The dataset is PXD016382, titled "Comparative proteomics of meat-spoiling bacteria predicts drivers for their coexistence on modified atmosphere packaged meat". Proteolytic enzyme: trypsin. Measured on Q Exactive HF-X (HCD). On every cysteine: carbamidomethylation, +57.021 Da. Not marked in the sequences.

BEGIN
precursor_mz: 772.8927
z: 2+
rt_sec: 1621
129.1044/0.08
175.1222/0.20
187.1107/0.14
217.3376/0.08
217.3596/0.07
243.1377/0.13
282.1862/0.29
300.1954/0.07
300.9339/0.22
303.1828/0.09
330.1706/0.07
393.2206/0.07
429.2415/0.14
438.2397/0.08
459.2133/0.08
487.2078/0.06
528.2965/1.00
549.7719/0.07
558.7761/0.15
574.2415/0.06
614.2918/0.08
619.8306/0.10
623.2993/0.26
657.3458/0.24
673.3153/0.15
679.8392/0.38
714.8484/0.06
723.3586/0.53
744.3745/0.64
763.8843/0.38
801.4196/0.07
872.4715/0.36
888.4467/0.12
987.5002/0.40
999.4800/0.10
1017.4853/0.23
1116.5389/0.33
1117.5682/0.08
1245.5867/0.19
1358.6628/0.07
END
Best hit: VSLEEDKSEPQQR
P(correct): 99%
Elemental formula: C63H105N19O26 | Share of listed intensity explained: 90% | Bonds covered: 11 of 12 | Observed mass: 1543.771 Da
Fragment annotation: 175.1222 = y1; 303.1828 = y2; 528.2965 = y4; 657.3458 = y5; 744.3745 = y6; 872.4715 = y7; 987.5002 = y8; 1116.5389 = y9; 558.7761 = y9++; 1245.5867 = y10; 623.2993 = y10++; 1358.6628 = y11; 679.8392 = y11++; 723.3586 = y12++; 187.1107 = b2; 300.1954 = b3; 429.2415 = b4; 673.3153 = b6; 801.4196 = b7; 888.4467 = b8; 1017.4853 = b9; 549.7719 = y9-H2O++; 614.2918 = y10-H2O++; 714.8484 = y12-NH3++; 282.1862 = b3-H2O; 999.4800 = b9-H2O; 763.8843 = prec-H2O++; 243.1377 = int(LE); 330.1706 = int(SLE); 459.2133 = int(SLEE); 487.2078 = int(LEED)